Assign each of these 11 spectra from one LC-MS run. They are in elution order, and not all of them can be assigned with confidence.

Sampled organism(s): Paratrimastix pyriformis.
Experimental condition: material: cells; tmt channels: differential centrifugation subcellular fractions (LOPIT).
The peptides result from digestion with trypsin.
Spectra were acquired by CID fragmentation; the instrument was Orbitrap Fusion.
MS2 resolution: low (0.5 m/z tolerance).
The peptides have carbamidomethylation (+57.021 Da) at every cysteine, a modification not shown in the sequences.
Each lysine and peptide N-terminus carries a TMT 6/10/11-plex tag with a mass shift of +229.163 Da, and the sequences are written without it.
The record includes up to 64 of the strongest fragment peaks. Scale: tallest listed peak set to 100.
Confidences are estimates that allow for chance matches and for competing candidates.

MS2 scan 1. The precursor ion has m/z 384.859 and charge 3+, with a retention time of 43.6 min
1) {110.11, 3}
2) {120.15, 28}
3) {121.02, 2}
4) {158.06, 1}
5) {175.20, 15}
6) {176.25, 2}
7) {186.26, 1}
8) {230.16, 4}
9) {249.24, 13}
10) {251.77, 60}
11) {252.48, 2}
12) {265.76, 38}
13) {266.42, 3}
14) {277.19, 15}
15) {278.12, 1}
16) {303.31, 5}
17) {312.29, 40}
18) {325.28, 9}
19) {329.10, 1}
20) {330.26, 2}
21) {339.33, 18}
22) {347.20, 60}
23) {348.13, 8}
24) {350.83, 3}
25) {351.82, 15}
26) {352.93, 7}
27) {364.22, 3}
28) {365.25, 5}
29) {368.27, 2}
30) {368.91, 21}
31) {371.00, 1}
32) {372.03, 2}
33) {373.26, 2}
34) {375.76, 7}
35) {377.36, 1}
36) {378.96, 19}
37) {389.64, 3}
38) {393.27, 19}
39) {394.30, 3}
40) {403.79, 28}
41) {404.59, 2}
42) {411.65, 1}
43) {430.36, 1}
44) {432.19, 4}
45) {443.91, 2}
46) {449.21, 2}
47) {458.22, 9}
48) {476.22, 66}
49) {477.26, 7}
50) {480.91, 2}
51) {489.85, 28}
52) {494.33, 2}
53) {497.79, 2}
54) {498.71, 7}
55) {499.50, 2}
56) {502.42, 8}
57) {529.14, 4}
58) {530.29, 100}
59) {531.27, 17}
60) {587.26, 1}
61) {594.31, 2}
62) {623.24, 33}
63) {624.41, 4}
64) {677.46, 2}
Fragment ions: y1 +R = 175.20, y3 +GD = 347.20, y4 +E = 476.22, y5 +F = 623.24, y5 2+ = 312.29, b1 +Y = 393.27, b2 +H = 530.29, b2 2+ = 265.76, b3 +F = 677.46, b3 2+ = 339.33, b4 2+ +E = 403.79, b5 2+ +G = 432.19, b6 2+ +D = 489.85, y4-H2O = 458.22, a1 = 365.25, precursor-H2O 3+ = 378.96, immonium H = 110.11, immonium F = 120.15, b1 M+1 = 394.30, y4 M+1 = 477.26, b2 M+1 = 531.27, y5 M+1 = 624.41
Match: YHFEGDR
Estimated confidence: 99%
Chemical formula: C49[13C]4H74N13[15N]O15
Protein's organism: Paratrimastix pyriformis
Precursor neutral mass: 1151.555 Da
Order taken from the database: none

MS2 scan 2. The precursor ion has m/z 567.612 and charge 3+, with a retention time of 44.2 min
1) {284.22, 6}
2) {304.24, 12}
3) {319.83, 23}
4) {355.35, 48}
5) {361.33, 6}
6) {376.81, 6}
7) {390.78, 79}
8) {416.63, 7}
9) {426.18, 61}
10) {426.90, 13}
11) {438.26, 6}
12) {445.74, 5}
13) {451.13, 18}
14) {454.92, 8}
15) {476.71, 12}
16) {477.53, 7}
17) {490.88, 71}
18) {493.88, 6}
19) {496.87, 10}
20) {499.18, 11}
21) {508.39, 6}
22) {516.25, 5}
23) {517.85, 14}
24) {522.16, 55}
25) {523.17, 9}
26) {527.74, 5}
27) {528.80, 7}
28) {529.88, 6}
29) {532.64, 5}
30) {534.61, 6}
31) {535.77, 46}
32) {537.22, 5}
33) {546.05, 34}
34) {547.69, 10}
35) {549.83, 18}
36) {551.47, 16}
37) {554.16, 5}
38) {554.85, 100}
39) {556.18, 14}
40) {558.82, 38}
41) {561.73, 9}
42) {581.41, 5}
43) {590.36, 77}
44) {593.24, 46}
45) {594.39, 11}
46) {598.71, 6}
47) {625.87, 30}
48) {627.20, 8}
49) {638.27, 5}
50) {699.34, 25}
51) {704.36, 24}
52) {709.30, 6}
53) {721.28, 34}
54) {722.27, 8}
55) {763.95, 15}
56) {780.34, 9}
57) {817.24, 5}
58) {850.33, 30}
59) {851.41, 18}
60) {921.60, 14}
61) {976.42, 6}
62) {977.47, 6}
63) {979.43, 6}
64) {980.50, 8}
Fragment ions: y2 +ER = 304.24, y3 +M[+15.9949] = 451.13, y4 +A = 522.16, y5 +A = 593.24, y6 +Q = 721.28, y7 +E = 850.33, y9 2+ +AA = 496.87, b2 +AH = 438.26, b3 2+ +E = 284.22, b4 +A = 638.27, b4 2+ = 319.83, b5 +A = 709.30, b5 2+ = 355.35, b6 +A = 780.34, b6 2+ = 390.78, b8 +AE = 980.50, b8 2+ = 490.88, b9 2+ +Q = 554.85, b10 2+ +A = 590.36, b11 2+ +A = 625.87, b12 2+ +M[+15.9949] = 699.34, b13 2+ +E = 763.95, b7 2+ or y7 2+ = 426.18, precursor-H2O 3+ = 561.73, y4 M+1 = 523.17, y5 M+1 = 594.39, y6 M+1 = 722.27
Match: AHEAAAAEQAAM[+15.9949]ER
Estimated confidence: 99%
Chemical formula: C66[13C]4H114N21[15N]O25S
Protein's organism: Paratrimastix pyriformis
Precursor neutral mass: 1699.814 Da
Order taken from the database: A1-H2

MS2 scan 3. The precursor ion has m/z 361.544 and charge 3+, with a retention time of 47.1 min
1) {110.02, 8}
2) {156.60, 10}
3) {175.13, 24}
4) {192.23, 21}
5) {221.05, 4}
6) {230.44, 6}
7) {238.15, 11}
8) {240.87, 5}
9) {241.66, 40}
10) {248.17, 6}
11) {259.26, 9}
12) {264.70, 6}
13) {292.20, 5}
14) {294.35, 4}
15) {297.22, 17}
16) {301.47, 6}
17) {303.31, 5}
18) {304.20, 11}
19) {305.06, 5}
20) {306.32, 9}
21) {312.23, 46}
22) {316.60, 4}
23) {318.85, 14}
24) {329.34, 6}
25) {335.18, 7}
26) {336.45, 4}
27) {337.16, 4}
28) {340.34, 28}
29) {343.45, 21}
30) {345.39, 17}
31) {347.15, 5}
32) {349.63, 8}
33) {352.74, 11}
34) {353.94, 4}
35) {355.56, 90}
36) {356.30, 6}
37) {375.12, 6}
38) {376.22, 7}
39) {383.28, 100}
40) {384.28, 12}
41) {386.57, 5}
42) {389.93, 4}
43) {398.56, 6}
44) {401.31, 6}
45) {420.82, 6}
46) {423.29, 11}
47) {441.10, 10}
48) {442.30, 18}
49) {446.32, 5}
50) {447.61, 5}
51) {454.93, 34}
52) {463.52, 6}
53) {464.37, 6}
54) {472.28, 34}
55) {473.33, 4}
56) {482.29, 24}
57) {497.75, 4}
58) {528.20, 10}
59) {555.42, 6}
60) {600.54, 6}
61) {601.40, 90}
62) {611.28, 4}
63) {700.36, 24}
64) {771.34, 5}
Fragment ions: y1 +R = 175.13, y2 +H = 312.23, y2 2+ = 156.60, y3 +A = 383.28, y3 2+ = 192.23, y4 +V = 482.29, y4 2+ = 241.66, y5 +E = 611.28, y5 2+ = 306.32, b2 +LE = 472.28, b3 +E = 601.40, b4 +V = 700.36, b6 2+ +AH = 454.93, y5-H2O 2+ = 297.22, precursor-H2O 3+ = 355.56, immonium H = 110.02, y3 M+1 = 384.28, b2 M+1 = 473.33
Match: LEEVAHR
Estimated confidence: 99%
Chemical formula: C44[13C]4H80N13[15N]O14
Protein's organism: Paratrimastix pyriformis
Precursor neutral mass: 1081.610 Da
Order taken from the database: L1-E2

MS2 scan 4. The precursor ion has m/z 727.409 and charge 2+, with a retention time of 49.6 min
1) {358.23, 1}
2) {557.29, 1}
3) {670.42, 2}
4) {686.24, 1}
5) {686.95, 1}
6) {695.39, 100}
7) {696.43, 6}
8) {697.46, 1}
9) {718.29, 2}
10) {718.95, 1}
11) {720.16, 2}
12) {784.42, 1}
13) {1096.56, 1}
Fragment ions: b3 +QQA = 557.29, b4 +L = 670.42, precursor-H2O 2+ = 718.29
Match: QQALSSSM[+15.9949]K
Estimated confidence: 90%
Chemical formula: C55[13C]8H110N14[15N]2O20S
Protein's organism: Paratrimastix pyriformis
Precursor neutral mass: 1452.803 Da
Order taken from the database: Q1-A3, S5-K9

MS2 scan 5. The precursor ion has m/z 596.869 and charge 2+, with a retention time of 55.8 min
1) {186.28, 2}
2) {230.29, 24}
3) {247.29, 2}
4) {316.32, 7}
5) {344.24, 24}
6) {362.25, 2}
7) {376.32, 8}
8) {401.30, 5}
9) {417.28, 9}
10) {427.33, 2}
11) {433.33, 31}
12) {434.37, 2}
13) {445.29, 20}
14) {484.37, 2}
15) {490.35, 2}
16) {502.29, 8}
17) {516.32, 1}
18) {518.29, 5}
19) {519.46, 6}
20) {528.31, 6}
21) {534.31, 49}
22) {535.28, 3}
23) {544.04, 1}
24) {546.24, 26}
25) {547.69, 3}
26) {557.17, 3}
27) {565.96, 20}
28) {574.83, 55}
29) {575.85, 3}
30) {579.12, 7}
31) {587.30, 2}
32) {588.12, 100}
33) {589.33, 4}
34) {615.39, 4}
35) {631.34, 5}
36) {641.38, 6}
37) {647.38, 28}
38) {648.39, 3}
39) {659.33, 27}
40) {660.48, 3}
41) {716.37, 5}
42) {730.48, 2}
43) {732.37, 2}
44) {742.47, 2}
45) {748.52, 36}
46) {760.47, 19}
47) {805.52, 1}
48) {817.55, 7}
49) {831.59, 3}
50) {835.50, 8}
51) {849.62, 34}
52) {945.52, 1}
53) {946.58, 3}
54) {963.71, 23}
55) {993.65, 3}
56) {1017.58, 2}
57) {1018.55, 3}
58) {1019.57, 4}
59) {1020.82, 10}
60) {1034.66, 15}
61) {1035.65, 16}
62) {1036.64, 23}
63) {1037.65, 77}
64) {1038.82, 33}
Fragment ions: y1 +K = 376.32, y2 +G = 433.33, y3 +T = 534.31, y4 +L = 647.38, y5 +T = 748.52, y6 +T = 849.62, b1 +N = 344.24, b2 +T = 445.29, b3 +T = 546.24, b4 +L = 659.33, b5 +T = 760.47, b6 +G = 817.55, y5-H2O = 730.48, y6-H2O = 831.59, b3-H2O = 528.31, b4-H2O = 641.38, b5-H2O = 742.47, a1 = 316.32, a2 = 417.28, a3 = 518.29, a4 = 631.34, precursor-H2O 2+ = 588.12, y2 M+1 = 434.37, y3 M+1 = 535.28, y4 M+1 = 648.39, b4 M+1 = 660.48
Match: NTTLTGK
Estimated confidence: 99%
Chemical formula: C46[13C]8H95N11[15N]2O16
Protein's organism: Paratrimastix pyriformis
Precursor neutral mass: 1191.723 Da
Order taken from the database: none

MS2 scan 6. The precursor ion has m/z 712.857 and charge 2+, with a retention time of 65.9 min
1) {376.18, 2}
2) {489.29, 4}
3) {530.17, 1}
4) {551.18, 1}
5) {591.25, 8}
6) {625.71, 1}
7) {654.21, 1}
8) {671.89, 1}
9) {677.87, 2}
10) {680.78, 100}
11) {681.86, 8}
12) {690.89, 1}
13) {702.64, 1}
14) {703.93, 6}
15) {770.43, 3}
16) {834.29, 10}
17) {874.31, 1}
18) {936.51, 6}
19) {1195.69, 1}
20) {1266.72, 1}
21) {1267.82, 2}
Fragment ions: y5 = 591.25, b3 +SSM[+15.9949] = 551.18, b6 +PAD = 834.29, a2 = 376.18, precursor-H2O 2+ = 703.93
Match: SSM[+15.9949]PADITAMR
Estimated confidence: 60%
Competing matches: something else (confidence 40%)
Precursor neutral mass: 1423.699 Da

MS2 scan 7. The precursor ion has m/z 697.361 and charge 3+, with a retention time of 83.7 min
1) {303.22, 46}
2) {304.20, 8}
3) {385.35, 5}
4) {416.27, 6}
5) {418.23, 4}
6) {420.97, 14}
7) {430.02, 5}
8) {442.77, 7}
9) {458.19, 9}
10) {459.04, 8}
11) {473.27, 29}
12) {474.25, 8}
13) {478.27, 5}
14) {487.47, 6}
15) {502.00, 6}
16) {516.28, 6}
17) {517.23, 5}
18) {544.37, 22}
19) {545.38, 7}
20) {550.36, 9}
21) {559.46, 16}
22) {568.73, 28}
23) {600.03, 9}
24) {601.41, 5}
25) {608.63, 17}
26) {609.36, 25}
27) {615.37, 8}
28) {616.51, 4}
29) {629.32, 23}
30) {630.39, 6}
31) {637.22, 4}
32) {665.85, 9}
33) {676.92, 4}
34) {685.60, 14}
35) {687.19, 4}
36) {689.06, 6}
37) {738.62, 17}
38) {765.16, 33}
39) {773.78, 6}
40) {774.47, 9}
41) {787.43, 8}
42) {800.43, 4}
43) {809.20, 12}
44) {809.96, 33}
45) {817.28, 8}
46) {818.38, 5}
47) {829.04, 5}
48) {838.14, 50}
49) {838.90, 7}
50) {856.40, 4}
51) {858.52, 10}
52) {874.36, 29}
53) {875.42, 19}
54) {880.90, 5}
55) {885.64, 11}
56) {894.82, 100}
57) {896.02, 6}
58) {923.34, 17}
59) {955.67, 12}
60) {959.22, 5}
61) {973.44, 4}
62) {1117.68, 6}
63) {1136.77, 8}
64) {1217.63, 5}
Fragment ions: y3 +GAR = 303.22, y4 +I = 416.27, y5 +G = 473.27, y6 +A = 544.37, y7 +A = 615.37, y9 +DS = 817.28, y10 +G = 874.36, y11 +V = 973.44, y11 2+ = 487.47, b4 = 516.28, b5 +I = 629.32, b7 +AS = 787.43, b8 +A = 858.52, b11 +GSD = 1117.68, b11 2+ = 559.46, b15 2+ = 738.62, b18 2+ +AAG = 838.14, b19 2+ +I = 894.82, b20 2+ +G = 923.34, y10-H2O = 856.40, y11-H2O 2+ = 478.27, b11-H2O 2+ = 550.36, b12-H2O 2+ = 600.03, b16-H2O 2+ = 765.16, b18-H2O 2+ = 829.04, b19-H2O 2+ = 885.64, a5 = 601.41, y5 M+1 = 474.25, y6 M+1 = 545.38, y7 M+1 = 616.51, b5 M+1 = 630.39, y9 M+1 = 818.38, y10 M+1 = 875.42
Match: ASAGIASAGSDVGDSAAGIGAR
Estimated confidence: 99%
Chemical formula: C82[13C]4H145N26[15N]O33
Protein's organism: Paratrimastix pyriformis
Precursor neutral mass: 2089.061 Da
Order taken from the database: A1-G4, A6-S7, G9-D11, D14-S15, A21-R22

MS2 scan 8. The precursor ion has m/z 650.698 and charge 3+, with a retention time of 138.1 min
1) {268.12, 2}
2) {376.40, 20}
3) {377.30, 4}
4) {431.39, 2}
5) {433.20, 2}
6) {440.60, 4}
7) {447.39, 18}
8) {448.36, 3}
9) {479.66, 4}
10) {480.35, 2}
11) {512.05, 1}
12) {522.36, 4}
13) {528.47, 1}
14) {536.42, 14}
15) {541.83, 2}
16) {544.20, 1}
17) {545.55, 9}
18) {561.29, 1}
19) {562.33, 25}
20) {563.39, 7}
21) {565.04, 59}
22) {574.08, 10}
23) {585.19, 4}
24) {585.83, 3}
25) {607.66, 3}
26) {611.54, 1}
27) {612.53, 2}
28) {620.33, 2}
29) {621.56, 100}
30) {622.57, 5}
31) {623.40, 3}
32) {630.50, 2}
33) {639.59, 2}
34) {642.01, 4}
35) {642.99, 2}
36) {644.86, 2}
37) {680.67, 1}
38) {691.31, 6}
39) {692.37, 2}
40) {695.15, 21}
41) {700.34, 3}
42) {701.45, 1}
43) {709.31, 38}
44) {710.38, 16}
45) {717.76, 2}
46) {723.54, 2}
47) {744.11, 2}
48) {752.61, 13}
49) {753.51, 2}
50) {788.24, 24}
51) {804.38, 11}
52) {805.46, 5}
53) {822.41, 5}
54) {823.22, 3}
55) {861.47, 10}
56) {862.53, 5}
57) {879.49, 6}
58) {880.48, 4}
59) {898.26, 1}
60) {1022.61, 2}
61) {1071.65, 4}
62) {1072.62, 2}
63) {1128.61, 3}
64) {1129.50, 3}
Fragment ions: y1 +K = 376.40, y2 +A = 447.39, y3 +D = 562.33, y4 +F = 709.31, y5 +I = 822.41, y6 +G = 879.49, y8 2+ +PL = 545.55, y9 2+ +G = 574.08, y10 2+ +L = 630.50, b4 = 620.33, b6 +AL = 804.38, b7 +G = 861.47, b10 +PLG = 1128.61, b10 2+ = 565.04, b11 2+ +I = 621.56, b12 2+ +F = 695.15, b13 2+ +D = 752.61, b14 2+ +A = 788.24, b9 2+ or y8-H2O 2+ = 536.42, y3 M+1 = 563.39, y4 M+1 = 710.38, y5 M+1 = 823.22, y6 M+1 = 880.48
Match: M[+15.9949]AGDALGPLGIFDAK
Estimated confidence: 99%
Chemical formula: C82[13C]8H146N18[15N]2O25S
Protein's organism: Paratrimastix pyriformis
Precursor neutral mass: 1949.072 Da
Order taken from the database: M1-D4, P8-L9

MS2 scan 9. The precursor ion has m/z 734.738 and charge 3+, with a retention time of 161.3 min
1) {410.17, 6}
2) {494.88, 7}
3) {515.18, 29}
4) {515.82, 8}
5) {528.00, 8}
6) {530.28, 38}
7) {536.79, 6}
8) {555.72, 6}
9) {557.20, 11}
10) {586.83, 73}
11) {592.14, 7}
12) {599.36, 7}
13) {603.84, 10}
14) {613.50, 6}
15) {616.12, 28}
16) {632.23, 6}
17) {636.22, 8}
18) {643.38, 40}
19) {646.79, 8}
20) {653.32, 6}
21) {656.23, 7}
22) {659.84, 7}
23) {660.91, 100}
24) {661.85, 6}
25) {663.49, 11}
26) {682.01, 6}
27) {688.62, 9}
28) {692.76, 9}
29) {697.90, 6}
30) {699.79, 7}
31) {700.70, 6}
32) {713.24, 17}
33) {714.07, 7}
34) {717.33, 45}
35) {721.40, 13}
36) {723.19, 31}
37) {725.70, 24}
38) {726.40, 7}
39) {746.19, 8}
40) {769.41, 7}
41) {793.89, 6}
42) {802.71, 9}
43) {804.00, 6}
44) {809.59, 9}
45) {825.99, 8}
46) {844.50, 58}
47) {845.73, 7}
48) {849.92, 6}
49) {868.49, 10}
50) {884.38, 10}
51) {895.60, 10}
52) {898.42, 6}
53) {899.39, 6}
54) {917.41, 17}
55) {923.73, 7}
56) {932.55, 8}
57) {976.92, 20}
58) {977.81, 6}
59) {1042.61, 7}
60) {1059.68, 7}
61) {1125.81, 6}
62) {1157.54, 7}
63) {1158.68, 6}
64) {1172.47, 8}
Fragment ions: y5 = 515.18, y6 +T = 616.12, y9 +DAD = 917.41, y10 2+ +L = 515.82, y15 2+ = 802.71, b8 = 1059.68, b8 2+ = 530.28, b9 +L = 1172.47, b9 2+ = 586.83, b10 2+ +L = 643.38, b14 2+ = 844.50, y7-H2O = 713.24, y13-H2O 2+ = 663.49, b8-NH3 = 1042.61, b17-H2O 2+ = 976.92, y7-H2O M+1 = 714.07
Match: AQGLFLEALLDADTPSVGR
Estimated confidence: 90%
Chemical formula: C95[13C]4H161N24[15N]O31
Protein's organism: Paratrimastix pyriformis
Precursor neutral mass: 2201.192 Da
Order taken from the database: A1-L4, F5-A8, D11-D13, P15-R19

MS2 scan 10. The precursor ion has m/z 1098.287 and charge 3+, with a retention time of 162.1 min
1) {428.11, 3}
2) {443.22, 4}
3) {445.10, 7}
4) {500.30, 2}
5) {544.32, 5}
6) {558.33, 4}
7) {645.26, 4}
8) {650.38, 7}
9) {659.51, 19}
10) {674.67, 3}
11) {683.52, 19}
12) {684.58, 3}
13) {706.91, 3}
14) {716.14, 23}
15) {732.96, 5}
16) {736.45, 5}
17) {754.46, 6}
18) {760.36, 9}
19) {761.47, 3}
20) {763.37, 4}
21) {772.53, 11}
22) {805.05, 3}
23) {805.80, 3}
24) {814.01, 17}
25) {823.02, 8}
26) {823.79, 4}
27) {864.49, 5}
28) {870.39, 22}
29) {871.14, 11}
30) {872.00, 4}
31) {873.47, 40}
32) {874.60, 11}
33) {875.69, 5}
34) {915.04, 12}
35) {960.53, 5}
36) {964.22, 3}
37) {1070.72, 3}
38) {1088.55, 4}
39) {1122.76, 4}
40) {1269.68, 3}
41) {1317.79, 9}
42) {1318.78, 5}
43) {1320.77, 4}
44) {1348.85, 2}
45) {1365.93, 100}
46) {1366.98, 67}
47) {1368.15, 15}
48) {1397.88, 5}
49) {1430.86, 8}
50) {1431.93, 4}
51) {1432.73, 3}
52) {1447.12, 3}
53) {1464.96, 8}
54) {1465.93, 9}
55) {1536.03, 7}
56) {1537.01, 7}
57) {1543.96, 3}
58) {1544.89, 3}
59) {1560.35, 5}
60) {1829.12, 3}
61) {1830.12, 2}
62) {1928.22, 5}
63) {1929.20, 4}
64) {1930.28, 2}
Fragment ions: y4 = 500.30, y7 +QHV = 864.49, y12 = 1365.93, y12 2+ = 683.52, y13 +V = 1464.96, y13 2+ = 732.96, y14 +A = 1536.03, b5 = 760.36, b6 +I = 873.47, b7 +S = 960.53, b8 +Q = 1088.55, b10 +ND = 1317.79, b11 +I = 1430.86, b11 2+ = 716.14, b12 +L = 1543.96, b13 2+ +T = 823.02, b15 +LA = 1829.12, b15 2+ = 915.04, b16 +V = 1928.22, y12-NH3 = 1348.85, b8-H2O = 1070.72, b14-H2O 2+ = 870.39, y18 3+ or b10 2+ = 659.51, b12 2+ or y21-H2O 3+ = 772.53, b5 M+1 = 761.47, b6 M+1 = 874.60, b10 M+1 = 1318.78, y12 M+1 = 1366.98, b11 M+1 = 1431.93, y14 M+1 = 1537.01, b12 M+1 = 1544.89, b15 M+1 = 1830.12, b16 M+1 = 1929.20
Match: NVTTDISQNDILTLAVPFGTVQHVVLLR
Estimated confidence: 99%
Chemical formula: C145[13C]4H247N38[15N]O44
Protein's organism: Paratrimastix pyriformis
Precursor neutral mass: 3291.839 Da
Order taken from the database: N1-D5, N9-D10, P17-V21, Q22-V24, V25-R28

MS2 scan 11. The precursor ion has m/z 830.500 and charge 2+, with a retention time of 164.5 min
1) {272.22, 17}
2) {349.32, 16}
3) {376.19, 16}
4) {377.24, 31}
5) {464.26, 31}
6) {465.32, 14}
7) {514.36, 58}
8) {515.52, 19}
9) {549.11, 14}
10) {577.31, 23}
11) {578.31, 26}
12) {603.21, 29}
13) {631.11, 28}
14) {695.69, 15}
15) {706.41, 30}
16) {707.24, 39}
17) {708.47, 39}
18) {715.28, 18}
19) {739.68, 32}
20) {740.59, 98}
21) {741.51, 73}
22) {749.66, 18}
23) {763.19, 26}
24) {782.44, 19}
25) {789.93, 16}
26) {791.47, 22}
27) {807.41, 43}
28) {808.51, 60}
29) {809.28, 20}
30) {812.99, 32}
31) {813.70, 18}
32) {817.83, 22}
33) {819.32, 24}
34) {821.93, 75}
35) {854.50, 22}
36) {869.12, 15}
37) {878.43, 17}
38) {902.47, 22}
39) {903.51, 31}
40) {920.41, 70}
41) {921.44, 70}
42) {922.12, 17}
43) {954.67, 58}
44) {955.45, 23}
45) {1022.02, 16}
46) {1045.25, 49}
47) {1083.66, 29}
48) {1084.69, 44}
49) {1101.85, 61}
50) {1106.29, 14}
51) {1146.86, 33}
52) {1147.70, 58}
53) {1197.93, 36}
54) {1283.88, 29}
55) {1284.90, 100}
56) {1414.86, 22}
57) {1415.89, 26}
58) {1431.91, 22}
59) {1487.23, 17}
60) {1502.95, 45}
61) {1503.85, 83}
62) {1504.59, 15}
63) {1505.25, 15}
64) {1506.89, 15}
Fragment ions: y4 = 514.36, y6 +PE = 740.59, y8 +TI = 954.67, y9 +E = 1083.66, y11 +SL = 1283.88, b1 +F = 377.24, b2 +S = 464.26, b3 +L = 577.31, b4 +E = 706.41, b5 +T = 807.41, b6 +I = 920.41, b8 +PE = 1146.86, b6-H2O = 902.47, a1 = 349.32, y4 M+1 = 515.52
Match: FSLETIPEILLR
Estimated confidence: 99%
Chemical formula: C75[13C]4H131N16[15N]O21
Protein's organism: Paratrimastix pyriformis
Precursor neutral mass: 1658.985 Da
Order taken from the database: P7-E8, I9-R12